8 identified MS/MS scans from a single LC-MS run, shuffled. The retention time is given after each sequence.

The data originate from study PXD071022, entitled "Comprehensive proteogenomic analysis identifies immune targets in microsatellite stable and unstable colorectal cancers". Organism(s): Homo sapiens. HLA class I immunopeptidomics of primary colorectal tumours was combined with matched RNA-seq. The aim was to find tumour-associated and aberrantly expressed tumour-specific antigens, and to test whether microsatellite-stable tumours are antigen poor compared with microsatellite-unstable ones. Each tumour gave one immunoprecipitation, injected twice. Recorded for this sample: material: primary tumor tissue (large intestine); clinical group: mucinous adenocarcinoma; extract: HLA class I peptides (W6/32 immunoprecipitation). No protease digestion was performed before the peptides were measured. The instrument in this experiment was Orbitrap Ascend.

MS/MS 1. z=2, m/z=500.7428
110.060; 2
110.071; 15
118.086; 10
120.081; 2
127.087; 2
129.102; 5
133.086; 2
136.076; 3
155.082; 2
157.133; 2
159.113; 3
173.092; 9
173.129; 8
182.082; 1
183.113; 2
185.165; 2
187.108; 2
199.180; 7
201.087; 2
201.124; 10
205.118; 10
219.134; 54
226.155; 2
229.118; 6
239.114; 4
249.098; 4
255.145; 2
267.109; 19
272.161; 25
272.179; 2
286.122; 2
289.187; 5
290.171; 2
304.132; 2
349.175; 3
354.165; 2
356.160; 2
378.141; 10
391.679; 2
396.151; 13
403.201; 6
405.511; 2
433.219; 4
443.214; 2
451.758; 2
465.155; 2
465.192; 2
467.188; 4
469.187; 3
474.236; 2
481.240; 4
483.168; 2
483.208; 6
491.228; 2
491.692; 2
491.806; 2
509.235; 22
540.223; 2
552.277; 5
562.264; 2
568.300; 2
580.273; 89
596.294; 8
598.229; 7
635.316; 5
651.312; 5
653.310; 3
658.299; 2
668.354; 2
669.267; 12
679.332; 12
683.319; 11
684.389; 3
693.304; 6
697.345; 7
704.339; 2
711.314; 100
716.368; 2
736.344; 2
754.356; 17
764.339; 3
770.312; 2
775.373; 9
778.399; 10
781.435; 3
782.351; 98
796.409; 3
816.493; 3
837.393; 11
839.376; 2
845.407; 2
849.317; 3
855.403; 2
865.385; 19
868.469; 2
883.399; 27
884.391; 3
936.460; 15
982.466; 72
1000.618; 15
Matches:
1) HEEIAMATV (99%)
Matched peaks:
* 110.07 = H immonium
* 118.09 = y1
* 155.08 = int AT-H2O
* 173.09 = int AT
* 201.12 = y2-H2O
* 219.13 = y2
* 239.11 = a2
* 249.10 = b2-H2O
* 267.11 = b2
* 272.16 = y3-H2O
* 286.12 = int MAT-H2O
* 290.17 = y3
* 304.13 = int MAT
* 356.16 = b6 2+
* 378.14 = b3-H2O
* 391.68 = b7 2+
* 396.15 = b3
* 403.20 = y4-H2O
* 443.21 = int EEIA
* 474.24 = y5-H2O
* 481.24 = a4
* 491.23 = b4-H2O
* 509.24 = b4
* 552.28 = a5
* 562.26 = b5-H2O
* 580.27 = b5
* 683.32 = a6
* 693.30 = b6-H2O
* 711.31 = b6
* 716.37 = y7-H2O
* 754.36 = a7
* 764.34 = b7-H2O
* 782.35 = b7
* 845.41 = y8-H2O
* 855.40 = a8
* 865.39 = b8-H2O
* 883.40 = b8
Elution time: 55.6 minutes

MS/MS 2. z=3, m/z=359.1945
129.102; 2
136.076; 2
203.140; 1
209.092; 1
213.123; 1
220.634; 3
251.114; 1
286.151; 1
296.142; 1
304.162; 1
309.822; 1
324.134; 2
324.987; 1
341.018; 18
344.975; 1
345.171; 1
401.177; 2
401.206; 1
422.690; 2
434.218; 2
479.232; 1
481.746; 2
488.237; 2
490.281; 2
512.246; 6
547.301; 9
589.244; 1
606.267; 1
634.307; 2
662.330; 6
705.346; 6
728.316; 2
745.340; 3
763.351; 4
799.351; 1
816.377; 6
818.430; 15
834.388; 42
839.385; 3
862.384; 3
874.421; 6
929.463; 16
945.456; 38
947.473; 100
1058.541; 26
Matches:
1) KERDGMRAI (99%)
Matched peaks:
* 203.14 = y2
* 286.15 = int ER
* 345.17 = int GMR
* 401.18 = int ERD
* 401.21 = y7-NH3 2+
* 490.28 = y4
* 512.25 = b4-NH3
* 547.30 = y5
* 662.33 = y6
* 818.43 = y7
* 929.46 = y8-H2O
* 947.47 = y8
Elution time: 21.5 minutes

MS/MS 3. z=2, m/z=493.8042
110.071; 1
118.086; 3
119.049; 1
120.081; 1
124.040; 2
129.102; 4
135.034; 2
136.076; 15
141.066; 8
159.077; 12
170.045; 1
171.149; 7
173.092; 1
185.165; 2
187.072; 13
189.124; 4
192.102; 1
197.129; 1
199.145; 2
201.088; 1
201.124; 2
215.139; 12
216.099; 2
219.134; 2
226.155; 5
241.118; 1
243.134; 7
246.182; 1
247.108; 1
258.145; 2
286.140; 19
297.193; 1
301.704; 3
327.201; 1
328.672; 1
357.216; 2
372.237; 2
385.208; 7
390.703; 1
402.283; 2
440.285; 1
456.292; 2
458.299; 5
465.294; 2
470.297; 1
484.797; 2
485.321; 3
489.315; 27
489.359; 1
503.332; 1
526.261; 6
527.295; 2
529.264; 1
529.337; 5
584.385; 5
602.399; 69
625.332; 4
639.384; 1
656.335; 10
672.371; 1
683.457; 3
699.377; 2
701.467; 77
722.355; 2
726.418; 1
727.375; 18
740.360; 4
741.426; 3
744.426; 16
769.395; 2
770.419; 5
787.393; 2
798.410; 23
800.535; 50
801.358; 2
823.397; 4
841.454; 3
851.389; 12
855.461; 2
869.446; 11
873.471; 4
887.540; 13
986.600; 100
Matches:
1) GEVVLSRKV (99%)
Matched peaks:
* 118.09 = y1
* 159.08 = a2
* 171.15 = int VV-CO
* 187.07 = b2
* 199.15 = int VV
* 201.12 = int LS
* 246.18 = y2
* 258.15 = a3
* 286.14 = b3
* 301.70 = y5 2+
* 357.22 = a4
* 372.24 = int SRK
* 385.21 = b4
* 402.28 = y3
* 456.29 = y8-H2O 2+
* 465.29 = y8 2+
* 484.80 = parent-H2O 2+
* 485.32 = int LSRK
* 489.32 = y4
* 584.39 = y5-H2O
* 602.40 = y5
* 683.46 = y6-H2O
* 701.47 = y6
* 741.43 = b7
* 800.54 = y7
* 986.60 = parent
Probably mixed in: LESQAPKTI (2+), giving b2 243.13, y4 458.30, b5 529.26, y5 529.34, y7 744.43, b8 855.46, y8 873.47
Elution time: 36.1 minutes

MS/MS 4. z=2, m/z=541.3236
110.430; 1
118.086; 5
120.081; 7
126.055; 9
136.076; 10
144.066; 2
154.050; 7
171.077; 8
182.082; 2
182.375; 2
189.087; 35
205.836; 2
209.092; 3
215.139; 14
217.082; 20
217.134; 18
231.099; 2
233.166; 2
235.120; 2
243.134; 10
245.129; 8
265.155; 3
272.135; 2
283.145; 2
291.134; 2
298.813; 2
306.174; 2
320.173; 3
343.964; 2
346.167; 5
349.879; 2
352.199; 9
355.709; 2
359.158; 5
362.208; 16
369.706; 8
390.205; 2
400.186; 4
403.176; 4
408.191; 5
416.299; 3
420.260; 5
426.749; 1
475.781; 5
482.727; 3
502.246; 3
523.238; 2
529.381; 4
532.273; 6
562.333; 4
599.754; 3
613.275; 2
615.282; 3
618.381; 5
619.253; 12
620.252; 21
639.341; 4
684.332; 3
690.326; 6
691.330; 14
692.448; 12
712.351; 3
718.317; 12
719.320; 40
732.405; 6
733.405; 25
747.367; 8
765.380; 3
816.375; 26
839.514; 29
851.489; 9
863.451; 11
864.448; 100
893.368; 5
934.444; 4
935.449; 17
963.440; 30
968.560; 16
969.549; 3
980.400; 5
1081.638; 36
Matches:
1) LEFYLRKI (99%)
Matched peaks:
* 120.08 = F immonium
* 136.08 = Y immonium
* 215.14 = a2
* 243.13 = b2
* 362.21 = a3
* 390.21 = b3
* 416.30 = y3
* 420.26 = y6 2+
* 475.78 = b7 2+
* 529.38 = y4
* 692.45 = y5
* 839.51 = y6
* 968.56 = y7
* 1081.64 = parent
Probably mixed in: SEMDRVPFV (2+), giving y1 118.09, b2 217.08, y2 265.16, b5 619.25, b6 718.32, y6 732.41, y7 863.45
Elution time: 82.1 minutes

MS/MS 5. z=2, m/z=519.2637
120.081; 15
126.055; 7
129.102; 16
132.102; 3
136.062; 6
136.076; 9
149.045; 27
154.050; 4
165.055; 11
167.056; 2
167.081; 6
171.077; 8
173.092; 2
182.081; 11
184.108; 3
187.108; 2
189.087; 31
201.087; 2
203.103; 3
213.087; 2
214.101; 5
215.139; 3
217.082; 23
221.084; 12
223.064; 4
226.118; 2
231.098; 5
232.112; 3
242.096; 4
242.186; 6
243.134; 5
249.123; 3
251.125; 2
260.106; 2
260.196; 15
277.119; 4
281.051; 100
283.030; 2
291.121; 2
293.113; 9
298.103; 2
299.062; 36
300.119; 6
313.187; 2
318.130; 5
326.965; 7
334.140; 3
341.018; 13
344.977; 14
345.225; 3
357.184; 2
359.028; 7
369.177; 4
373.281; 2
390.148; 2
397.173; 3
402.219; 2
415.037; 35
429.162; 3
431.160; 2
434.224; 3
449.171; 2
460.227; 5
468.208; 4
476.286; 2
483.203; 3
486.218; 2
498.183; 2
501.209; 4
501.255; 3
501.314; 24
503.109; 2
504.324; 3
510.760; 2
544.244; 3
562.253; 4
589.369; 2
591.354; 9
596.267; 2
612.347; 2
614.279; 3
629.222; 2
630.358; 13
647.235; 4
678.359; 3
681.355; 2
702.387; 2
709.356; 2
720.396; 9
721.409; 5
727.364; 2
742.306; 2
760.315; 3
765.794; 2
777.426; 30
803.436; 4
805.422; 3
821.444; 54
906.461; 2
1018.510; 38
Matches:
1) SETESMLKI (99%)
Matched peaks:
* 132.10 = y1
* 189.09 = a2
* 217.08 = b2
* 242.19 = y2-H2O
* 260.20 = y2
* 300.12 = b3-H2O
* 318.13 = b3
* 373.28 = y3
* 402.22 = y7-H2O 2+
* 429.16 = b4-H2O
* 449.17 = int TESM
* 504.32 = y4
* 591.35 = y5
* 647.24 = b6-H2O
* 702.39 = y6-H2O
* 720.40 = y6
* 760.32 = b7-H2O
* 803.44 = y7-H2O
* 821.44 = y7
Elution time: 68.8 minutes

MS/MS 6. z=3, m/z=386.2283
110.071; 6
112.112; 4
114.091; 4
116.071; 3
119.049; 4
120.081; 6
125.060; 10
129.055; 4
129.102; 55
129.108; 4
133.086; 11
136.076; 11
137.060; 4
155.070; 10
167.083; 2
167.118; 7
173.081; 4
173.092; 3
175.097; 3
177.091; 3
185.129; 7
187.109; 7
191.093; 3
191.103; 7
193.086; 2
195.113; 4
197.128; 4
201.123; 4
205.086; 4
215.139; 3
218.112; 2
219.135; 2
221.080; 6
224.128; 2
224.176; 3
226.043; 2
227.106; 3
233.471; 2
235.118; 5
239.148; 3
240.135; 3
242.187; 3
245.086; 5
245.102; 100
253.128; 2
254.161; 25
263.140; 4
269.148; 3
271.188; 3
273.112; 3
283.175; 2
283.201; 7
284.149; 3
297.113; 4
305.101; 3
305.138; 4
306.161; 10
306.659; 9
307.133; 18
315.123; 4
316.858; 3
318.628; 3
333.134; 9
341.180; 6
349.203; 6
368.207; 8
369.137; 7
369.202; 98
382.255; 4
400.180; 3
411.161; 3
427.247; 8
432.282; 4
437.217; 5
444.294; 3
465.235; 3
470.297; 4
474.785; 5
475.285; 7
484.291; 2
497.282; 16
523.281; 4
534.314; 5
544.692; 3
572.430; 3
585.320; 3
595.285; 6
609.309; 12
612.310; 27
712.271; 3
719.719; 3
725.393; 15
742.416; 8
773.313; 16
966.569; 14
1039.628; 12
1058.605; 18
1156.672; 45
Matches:
1) RPKDDIKLTA (99%)
Matched peaks:
* 173.09 = y2-H2O
* 191.10 = y2
* 254.16 = b2
* 306.66 = b5 2+
* 382.26 = b3
* 427.25 = b7 2+
* 432.28 = y4
* 474.79 = b8-H2O 2+
* 497.28 = b4
* 534.31 = b9 2+
* 595.29 = b5-NH3
* 612.31 = b5
* 725.39 = b6
* 966.57 = b8
* 1156.67 = parent
Elution time: 32.4 minutes

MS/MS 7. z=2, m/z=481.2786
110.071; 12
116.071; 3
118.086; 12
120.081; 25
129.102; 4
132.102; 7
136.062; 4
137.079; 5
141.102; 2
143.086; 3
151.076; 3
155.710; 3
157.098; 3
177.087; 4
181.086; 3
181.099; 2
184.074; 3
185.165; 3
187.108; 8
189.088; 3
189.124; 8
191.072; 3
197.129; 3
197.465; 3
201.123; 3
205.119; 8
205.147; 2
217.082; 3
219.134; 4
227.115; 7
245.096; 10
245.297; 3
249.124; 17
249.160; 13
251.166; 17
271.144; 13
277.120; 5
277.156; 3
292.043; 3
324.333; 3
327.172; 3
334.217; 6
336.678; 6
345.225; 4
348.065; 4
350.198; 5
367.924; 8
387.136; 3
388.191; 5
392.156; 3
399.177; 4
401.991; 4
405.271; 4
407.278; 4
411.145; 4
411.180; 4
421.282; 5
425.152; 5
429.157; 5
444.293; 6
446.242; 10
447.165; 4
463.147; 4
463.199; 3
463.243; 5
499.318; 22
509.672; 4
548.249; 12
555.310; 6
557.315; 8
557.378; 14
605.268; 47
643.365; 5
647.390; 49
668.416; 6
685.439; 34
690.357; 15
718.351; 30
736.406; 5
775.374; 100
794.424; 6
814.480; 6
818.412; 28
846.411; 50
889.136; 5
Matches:
1) FEQLVRAV (99%)
Matched peaks:
* 118.09 = y1
* 120.08 = F immonium
* 189.12 = y2
* 249.12 = a2
* 277.12 = b2
* 345.23 = y3
* 444.29 = y4
* 557.38 = y5
* 668.42 = y6-NH3
* 685.44 = y6
* 814.48 = y7
Probably mixed in: REFDGIGAV (2+), giving b4 548.25, b5 605.27, b6 718.35, b7 775.37, b8 846.41
Elution time: 65.5 minutes

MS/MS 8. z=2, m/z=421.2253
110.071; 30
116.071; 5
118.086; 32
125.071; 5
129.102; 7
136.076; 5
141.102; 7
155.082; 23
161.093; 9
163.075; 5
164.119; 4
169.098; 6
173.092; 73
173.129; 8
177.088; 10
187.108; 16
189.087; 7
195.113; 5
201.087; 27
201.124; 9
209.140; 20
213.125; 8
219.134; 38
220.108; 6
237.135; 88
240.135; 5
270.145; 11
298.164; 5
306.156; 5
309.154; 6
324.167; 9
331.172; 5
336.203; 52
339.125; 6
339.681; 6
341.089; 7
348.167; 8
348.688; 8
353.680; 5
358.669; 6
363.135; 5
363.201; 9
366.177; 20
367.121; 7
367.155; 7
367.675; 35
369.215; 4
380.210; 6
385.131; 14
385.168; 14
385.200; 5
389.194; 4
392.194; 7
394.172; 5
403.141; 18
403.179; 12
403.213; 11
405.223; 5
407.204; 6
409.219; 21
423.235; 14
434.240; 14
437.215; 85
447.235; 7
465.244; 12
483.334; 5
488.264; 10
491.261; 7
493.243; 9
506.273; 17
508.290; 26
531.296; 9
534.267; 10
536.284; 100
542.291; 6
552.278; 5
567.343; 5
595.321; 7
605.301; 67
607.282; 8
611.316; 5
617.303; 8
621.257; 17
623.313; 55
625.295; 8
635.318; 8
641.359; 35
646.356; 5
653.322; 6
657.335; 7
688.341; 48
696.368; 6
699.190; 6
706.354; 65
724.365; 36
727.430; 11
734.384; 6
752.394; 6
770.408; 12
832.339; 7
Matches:
1) AEVHVSTV (99%)
Matched peaks:
* 110.07 = H immonium
* 118.09 = y1
* 161.09 = int ST-CO
* 169.10 = int VS-H2O
* 173.09 = a2
* 187.11 = int VS
* 189.09 = int ST
* 201.09 = b2
* 201.12 = y2-H2O
* 209.14 = int VH-CO
* 219.13 = y2
* 237.14 = int VH
* 306.16 = int HVS-H2O
* 324.17 = int HVS
* 336.20 = int VHV
* 348.17 = int EVH-H2O
* 353.68 = b7-H2O 2+
* 366.18 = int EVH
* 409.22 = a4
* 423.24 = int VHVS
* 437.22 = b4
* 465.24 = int EVHV
* 508.29 = a5
* 536.28 = b5
* 542.29 = y5
* 595.32 = a6
* 605.30 = b6-H2O
* 623.31 = b6
* 641.36 = y6
* 696.37 = a7
* 706.35 = b7-H2O
* 724.37 = b7
* 752.39 = y7-H2O
* 770.41 = y7
Elution time: 34.0 minutes